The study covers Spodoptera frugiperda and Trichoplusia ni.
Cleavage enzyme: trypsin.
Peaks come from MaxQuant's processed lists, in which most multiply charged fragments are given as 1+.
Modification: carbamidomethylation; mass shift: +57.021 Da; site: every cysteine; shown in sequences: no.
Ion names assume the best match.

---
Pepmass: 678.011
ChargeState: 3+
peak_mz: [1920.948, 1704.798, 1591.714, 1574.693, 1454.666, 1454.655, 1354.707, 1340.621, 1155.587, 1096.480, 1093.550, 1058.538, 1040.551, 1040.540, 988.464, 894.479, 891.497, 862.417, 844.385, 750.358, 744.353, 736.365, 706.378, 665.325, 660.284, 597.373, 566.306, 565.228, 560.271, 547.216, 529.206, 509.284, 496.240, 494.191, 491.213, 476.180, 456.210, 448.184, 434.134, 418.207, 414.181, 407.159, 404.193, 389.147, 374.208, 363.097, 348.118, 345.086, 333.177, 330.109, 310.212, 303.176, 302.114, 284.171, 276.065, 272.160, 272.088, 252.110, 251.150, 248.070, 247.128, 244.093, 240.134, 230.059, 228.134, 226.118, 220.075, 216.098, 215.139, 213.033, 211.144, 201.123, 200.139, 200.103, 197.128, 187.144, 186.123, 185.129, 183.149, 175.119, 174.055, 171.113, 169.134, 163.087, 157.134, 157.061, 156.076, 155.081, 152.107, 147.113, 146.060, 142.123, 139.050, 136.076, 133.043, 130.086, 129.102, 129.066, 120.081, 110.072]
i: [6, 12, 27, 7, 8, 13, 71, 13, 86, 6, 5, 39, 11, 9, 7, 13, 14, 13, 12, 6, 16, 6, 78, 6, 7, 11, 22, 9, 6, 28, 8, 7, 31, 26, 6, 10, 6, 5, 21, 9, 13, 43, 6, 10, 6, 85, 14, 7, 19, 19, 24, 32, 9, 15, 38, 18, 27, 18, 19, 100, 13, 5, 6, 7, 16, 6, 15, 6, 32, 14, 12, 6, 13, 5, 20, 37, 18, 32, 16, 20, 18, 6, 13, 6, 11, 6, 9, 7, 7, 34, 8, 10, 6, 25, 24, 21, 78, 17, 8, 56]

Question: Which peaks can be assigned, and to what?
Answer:
- 110.072: imm H
- 129.102: y1-H2O
- 130.086: y1-NH3
- 133.043: imm C(cam)
- 136.076: imm Y
- 147.113: y1
- 187.144: a2
- 197.128: b2-H2O
- 215.139: b2
- 310.212: b3-H2O
- 333.177: y3
- 345.086: int(CSD-H2O)
- 363.097: int(CSD)
- 374.208: int(PIY)
- 496.240: y4
- 560.271: int(PIYGE)
- 706.378: y6
- 844.385: y15-NH3²⁺
- 891.497: y8
- 1093.550: y10
- 1340.621: y12
- 1454.655: y13
- 1574.693: y14-NH3
- 1591.714: y14
- 1704.798: y15

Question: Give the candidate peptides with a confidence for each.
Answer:
1. LTILHNSCSDGKPIYGEK (0.99)

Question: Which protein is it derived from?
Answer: Anaphase-promoting complex subunit 2 (LOC118275708, A0A2H1VNG1, Spodoptera frugiperda), residues 109 to 126.